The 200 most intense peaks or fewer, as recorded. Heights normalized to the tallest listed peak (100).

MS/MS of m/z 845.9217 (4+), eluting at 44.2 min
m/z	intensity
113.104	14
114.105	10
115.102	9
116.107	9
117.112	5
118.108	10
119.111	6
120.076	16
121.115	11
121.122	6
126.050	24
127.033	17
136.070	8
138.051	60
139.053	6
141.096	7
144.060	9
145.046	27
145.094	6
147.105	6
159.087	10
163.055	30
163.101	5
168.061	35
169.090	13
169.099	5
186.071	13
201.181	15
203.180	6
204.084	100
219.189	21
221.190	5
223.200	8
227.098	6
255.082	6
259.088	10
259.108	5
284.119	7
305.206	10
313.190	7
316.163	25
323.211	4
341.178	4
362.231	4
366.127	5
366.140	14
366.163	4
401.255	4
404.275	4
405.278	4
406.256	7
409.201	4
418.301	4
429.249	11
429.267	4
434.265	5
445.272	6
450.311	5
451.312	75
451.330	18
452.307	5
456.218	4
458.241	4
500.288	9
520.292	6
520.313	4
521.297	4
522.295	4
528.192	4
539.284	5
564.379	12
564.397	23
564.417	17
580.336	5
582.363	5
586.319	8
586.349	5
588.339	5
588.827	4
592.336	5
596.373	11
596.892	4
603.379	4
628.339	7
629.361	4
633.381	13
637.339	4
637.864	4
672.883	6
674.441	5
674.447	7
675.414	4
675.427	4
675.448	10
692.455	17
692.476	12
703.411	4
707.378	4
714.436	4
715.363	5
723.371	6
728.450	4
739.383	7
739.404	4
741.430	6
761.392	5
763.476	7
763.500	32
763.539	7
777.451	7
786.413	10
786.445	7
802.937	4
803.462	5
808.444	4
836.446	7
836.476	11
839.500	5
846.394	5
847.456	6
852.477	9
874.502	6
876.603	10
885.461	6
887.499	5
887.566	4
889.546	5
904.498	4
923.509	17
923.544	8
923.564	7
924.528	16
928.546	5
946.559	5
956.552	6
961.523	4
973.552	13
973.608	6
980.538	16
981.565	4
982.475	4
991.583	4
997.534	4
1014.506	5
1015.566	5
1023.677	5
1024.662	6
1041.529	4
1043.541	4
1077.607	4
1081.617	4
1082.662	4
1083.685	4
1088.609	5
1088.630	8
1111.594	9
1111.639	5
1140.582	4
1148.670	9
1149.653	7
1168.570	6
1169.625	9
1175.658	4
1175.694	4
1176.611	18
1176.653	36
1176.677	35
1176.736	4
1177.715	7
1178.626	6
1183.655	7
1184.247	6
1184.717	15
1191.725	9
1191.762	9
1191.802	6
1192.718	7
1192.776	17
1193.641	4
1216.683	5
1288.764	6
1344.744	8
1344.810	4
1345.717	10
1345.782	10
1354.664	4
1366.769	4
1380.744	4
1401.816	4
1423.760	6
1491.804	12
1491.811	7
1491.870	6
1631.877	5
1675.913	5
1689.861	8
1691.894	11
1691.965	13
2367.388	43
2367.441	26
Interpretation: no reliable match
Neutral mass: 3379.658 Da

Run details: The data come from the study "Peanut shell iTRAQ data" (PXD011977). Organism: Arachis hypogaea. For digestion, trypsin was used. Note that the instrument was TripleTOF 5600.